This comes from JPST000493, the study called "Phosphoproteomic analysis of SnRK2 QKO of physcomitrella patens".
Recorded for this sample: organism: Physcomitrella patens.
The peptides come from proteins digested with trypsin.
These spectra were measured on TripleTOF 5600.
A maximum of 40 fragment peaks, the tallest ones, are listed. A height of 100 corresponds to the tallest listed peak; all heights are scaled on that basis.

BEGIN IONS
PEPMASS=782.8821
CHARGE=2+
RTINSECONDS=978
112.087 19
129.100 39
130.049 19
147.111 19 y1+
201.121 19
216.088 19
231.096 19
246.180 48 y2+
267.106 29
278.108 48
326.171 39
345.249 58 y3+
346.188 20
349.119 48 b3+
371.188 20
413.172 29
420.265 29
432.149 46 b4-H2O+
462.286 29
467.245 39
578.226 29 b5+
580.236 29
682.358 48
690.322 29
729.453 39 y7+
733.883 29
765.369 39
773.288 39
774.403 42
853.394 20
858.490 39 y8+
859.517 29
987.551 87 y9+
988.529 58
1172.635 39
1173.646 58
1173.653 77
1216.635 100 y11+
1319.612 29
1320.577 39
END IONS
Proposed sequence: SNM[Oxidation]TQEEAEALVVK
Est. probability: 0.99
Modifications: oxidation on M3
Formula: C64H109N17O26S
Calculated mass: 1563.7450 Da
Intensity explained: 33%
Backbone bonds with an ion: 7 of 13
Measured neutral mass: 1563.750 Da